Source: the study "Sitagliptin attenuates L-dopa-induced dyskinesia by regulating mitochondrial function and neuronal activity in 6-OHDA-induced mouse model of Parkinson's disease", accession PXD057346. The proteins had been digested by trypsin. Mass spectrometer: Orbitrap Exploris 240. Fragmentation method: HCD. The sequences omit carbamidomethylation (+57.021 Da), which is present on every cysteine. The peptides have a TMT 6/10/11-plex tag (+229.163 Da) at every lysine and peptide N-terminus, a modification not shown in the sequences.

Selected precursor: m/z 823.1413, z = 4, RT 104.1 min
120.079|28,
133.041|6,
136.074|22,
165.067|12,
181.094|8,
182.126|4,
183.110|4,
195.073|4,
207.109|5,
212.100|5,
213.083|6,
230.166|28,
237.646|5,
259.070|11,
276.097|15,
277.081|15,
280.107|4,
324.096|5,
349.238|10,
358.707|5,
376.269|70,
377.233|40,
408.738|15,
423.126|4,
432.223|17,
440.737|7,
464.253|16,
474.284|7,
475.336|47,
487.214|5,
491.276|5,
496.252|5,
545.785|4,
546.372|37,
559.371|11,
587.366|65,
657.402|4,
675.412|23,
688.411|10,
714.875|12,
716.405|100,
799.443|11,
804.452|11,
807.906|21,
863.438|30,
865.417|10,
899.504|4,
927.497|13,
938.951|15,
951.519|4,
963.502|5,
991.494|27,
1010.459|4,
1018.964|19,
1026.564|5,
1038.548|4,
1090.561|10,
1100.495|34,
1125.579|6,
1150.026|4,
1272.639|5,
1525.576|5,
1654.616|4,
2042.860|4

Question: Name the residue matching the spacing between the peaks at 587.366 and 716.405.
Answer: Delta = 129.039; match: glutamate (E) (residue mass 129.043).

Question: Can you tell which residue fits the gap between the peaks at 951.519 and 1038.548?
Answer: Subtraction gives 87.029, which matches the residue mass of serine (S) (87.032).

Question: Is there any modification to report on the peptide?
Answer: Yes. Modification list: oxidation on M5.

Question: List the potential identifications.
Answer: FPLEM(+15.99)QVYCFDADRFSSFEEAVK [secure, 99%]

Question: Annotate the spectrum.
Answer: 120.079 is imm. F | 133.041 is imm. C(cam) | 136.074 is imm. Y | 230.166 is cleaved tag | 259.070 is EM(+15.99)-H2O internal | 276.097 is M(+15.99)Q internal | 277.081 is EM(+15.99) internal | 324.096 is YC internal | 349.238 is a1 | 376.269 is y1 | 377.233 is b1 | 423.126 is CFD internal | 474.284 is b2 | 475.336 is y2 | 487.214 is PLEM(+15.99) internal | 546.372 is y3 | 559.371 is a3 | 587.366 is b3 | 657.402 is y4-H2O | 675.412 is y4 | 688.411 is a4 | 714.875 is y10++ | 716.405 is b4 | 799.443 is b5-CH4SO | 804.452 is y5 | 807.906 is y12++ | 863.438 is b5 | 865.417 is y13++ | 927.497 is b6-CH4SO | 938.951 is y14++ | 951.519 is y6 | 963.502 is a6 | 991.494 is b6 | 1010.459 is y15-NH3++ | 1018.964 is y15++ | 1026.564 is b7-CH4SO | 1038.548 is y7 | 1090.561 is b7 | 1100.495 is y16++ | 1125.579 is y8 | 1150.026 is y17++ | 1272.639 is y9

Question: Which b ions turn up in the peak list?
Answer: b1, b2, b3, b4, b5, b6 and b7.

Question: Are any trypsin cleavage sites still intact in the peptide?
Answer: 1 skipped, after R14.

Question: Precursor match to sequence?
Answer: The mass error is -15.7 ppm, as the calculated m/z is 823.1542.